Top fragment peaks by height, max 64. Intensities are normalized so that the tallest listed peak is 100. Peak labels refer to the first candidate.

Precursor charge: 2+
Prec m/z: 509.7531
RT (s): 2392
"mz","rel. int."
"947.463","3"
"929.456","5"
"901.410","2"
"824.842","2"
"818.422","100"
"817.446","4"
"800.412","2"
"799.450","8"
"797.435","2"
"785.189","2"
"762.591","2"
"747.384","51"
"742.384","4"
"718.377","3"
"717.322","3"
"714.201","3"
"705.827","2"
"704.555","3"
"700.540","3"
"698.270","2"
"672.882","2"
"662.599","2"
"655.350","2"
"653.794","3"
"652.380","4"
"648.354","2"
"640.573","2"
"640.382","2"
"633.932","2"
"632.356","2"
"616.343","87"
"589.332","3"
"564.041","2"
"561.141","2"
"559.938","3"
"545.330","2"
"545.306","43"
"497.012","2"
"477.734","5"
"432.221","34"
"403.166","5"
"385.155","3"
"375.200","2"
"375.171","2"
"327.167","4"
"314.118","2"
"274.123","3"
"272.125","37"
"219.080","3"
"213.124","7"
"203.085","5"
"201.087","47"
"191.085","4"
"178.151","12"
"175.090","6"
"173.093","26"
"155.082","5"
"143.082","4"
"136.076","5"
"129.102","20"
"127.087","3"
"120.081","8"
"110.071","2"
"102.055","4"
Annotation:
y8 818.422
y6 616.343
y7 747.384
b2 201.087
y5 545.306
b3 272.125
y4 432.221
a2 173.093
AM-28 internal 175.090
b4 403.166
b9 929.456
AM internal 203.085
imm. E 102.055
y9 947.463
AMA internal 274.123
b4-18 385.155
a4 375.171
b8 800.412
y3 375.200
Rank 1: AEAMALGREA
P(correct): 99%
Calculated mass: 1017.4913 Da
Share of listed intensity explained: 74%
Backbone bonds with an ion: 9 of 9
Species: Homo sapiens
Measured neutral mass: 1017.492 Da

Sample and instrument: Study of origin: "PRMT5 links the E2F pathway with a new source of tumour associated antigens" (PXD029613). Sample organism: Homo sapiens. The sample: strain: HCT116; material: colon cancer cells. Proteolytic digestion was not part of the sample preparation. MS used: Orbitrap Fusion Lumos.